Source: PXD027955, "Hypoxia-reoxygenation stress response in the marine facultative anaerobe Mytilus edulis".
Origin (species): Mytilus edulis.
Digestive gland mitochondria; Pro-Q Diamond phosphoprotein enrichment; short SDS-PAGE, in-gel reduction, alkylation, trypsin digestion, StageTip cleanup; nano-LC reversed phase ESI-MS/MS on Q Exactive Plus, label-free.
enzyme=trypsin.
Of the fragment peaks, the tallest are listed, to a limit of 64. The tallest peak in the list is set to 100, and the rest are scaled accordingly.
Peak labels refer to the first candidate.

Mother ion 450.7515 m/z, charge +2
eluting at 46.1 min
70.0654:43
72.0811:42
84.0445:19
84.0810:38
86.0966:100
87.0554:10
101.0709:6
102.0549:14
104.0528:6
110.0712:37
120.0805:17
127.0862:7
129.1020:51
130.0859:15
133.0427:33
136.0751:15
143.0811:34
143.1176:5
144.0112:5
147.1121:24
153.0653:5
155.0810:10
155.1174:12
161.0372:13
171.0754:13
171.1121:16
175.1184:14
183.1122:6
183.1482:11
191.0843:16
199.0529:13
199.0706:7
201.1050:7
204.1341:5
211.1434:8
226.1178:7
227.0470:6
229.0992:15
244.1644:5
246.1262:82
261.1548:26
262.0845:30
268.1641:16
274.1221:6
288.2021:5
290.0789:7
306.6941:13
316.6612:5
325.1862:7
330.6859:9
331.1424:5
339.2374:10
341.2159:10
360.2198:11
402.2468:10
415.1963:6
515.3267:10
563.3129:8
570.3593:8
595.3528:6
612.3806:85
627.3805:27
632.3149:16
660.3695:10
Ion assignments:
| m/z | ion |
|---|---|
| 147.11 | y1+ +K |
| 261.15 | y2+ +N |
| 360.22 | y3+ +V |
| 570.36 | y5+ +PL |
| 627.38 | y6+ +G |
| 274.12 | b2+ +C[+57.0215]L |
| 331.14 | b3+ +G |
| 129.10 | y1-H2O+ |
| 130.09 | y1-NH3+ |
| 133.04 | a1+ |
| 246.13 | a2+ |
| 268.16 | internal LGP |
| 70.07 | Imm-P |
| 72.08 | Imm-V |
| 84.08 | Imm-K-NH3 |
| 86.10 | Imm-L/I |
| 87.06 | Imm-N |
Possible peptides:
1) C[+57.0215]LGPLVNK (0.99)
Modifications: carbamidomethylation on C1
Molecular formula: C39H69N11O11S
Calculated monoisotopic mass: 899.4899 Da
Error: -1.6 ppm
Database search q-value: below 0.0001
Source protein: CAND1 (MEDL_44298, A0A8S3TDR3)
Stretches of unproven order: C1-L2, P4-L5